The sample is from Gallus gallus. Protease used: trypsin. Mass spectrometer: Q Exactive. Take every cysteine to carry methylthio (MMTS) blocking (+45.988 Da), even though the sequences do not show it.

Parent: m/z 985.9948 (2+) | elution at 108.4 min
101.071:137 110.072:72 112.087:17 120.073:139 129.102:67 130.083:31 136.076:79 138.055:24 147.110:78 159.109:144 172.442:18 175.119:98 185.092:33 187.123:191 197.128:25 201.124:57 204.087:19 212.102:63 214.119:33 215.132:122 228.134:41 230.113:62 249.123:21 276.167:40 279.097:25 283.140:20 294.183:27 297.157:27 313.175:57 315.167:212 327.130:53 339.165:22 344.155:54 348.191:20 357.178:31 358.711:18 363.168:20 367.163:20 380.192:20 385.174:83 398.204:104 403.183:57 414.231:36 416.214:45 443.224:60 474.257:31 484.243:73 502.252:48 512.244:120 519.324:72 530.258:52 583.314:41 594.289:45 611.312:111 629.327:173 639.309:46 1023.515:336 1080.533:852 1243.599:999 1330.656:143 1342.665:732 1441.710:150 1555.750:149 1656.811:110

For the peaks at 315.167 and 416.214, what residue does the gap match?
A difference of 101.047 is observed; it matches threonine (T), residue mass 101.048.

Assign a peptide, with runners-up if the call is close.
SVQTNVVYGPSSLSEFTR
Reliability: 0.99

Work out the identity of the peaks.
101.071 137 imm Q
110.072 72 ?
112.087 17 imm R-NH3
120.073 139 ?
129.102 67 ?
130.083 31 ?
136.076 79 imm Y
138.055 24 ?
147.110 78 ?
159.109 144 ?
172.442 18 ?
175.119 98 y1
185.092 33 internal-PS
187.123 191 ?
197.128 25 ?
201.124 57 internal-SL
204.087 19 ?
212.102 63 internal-QT-H2O
214.119 33 internal-NV
215.132 122 ?
228.134 41 internal-VQ
230.113 62 internal-QT
249.123 21 internal-FT
276.167 40 y2
279.097 25 ?
283.140 20 ?
294.183 27 ?
297.157 27 b3-H2O
313.175 57 ?
315.167 212 b3
327.130 53 ?
339.165 22 ?
344.155 54 internal-QTN
348.191 20 ?
357.178 31 ?
358.711 18 ?
363.168 20 ?
367.163 20 ?
380.192 20 ?
385.174 83 ?
398.204 104 b4-H2O
403.183 57 ?
414.231 36 ?
416.214 45 b4
443.224 60 internal-VQTN
474.257 31 ?
484.243 73 ?
502.252 48 ?
512.244 120 b5-H2O
519.324 72 ?
530.258 52 b5
583.314 41 ?
594.289 45 ?
611.312 111 b6-H2O
629.327 173 b6
639.309 46 y5
1023.515 336 y9
1080.533 852 y10
1243.599 999 y11
1330.656 143 ?
1342.665 732 y12
1441.710 150 ?
1555.750 149 ?
1656.811 110 y15

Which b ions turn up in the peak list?
b3, b4, b5 and b6.